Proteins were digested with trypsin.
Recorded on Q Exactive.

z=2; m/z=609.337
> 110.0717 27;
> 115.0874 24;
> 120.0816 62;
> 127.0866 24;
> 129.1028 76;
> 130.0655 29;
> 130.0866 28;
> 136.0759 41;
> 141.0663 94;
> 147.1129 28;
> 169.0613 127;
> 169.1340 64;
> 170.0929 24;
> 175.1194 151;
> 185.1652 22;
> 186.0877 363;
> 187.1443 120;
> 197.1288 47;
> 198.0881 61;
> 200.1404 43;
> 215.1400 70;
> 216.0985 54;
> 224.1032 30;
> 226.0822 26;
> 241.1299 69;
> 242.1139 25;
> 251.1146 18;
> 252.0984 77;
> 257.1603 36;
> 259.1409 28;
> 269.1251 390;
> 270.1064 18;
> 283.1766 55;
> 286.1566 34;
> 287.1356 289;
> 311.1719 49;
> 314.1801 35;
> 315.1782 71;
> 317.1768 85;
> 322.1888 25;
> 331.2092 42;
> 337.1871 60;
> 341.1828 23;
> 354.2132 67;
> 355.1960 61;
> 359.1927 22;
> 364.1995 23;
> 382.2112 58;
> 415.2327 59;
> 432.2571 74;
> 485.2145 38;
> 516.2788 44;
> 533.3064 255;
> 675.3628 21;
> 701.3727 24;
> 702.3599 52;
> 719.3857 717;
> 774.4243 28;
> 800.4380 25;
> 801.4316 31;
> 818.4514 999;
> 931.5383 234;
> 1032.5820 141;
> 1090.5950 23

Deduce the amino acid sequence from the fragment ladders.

Precursor m/z = 609.337, charge = 2+, neutral mass = 1216.659 Da.

In the y series, reading runs from the C-terminus and begins at water plus a proton (19.018):
y1 175.1194: +156.1016 = R
y(n) 331.2092: +156.0898 = possibly R, or G + V (order not shown)
y(n) 432.2571: +101.0479 = T
y(n) 533.3064: +101.0493 = T
y(n) 719.3857: +186.0793 = W
y(n) 818.4514: +99.0657 = V
y(n) 931.5383: +113.0869 = L/I
y(n) 1032.5820: +101.0437 = T
From the last y ion up to MH+: 185.08 = possibly A + N, or G + Q (order not shown)

Reading the b ions from the N-terminus, with a proton (1.007) as the start:
b2 186.0877: +185.0804 = possibly A + N, or G + Q (order not shown)
b3 287.1356: +101.0479 = T

That gives (185.0804 Da)TLVWTT(156.0898 Da)R; these steps do not settle the rest. Any L could be I.

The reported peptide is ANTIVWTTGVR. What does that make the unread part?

The gap of 185.0804 is AN, calculated 185.080.
The gap of 156.0898 is GV, calculated 156.090.
The whole peptide comes to 1216.656 Da, against 1216.659 measured.

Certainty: confident, 99%
Labelled peaks: 175.1194: y1, 331.2092: y3, 432.2571: y4, 533.3064: y5, 719.3857: y6, 818.4514: y7, 931.5383: y8, 1032.5820: y9, 186.0877: b2, 287.1356: b3, 257.1603: y2-NH3, 314.1801: y3-NH3, 415.2327: y4-NH3, 516.2788: y5-NH3, 701.3727: y6-H2O, 702.3599: y6-NH3, 800.4380: y7-H2O, 801.4316: y7-NH3, 169.0613: b2-NH3, 269.1251: b3-H2O, 270.1064: b3-NH3, 382.2112: b4-H2O, 259.1409: a3, 187.1443: int TI-CO, 197.1288: int TI-H2O, 198.0881: int NT-H2O, 215.1400: int TI, 216.0985: int NT, 286.1566: int VW, 359.1927: int TTGV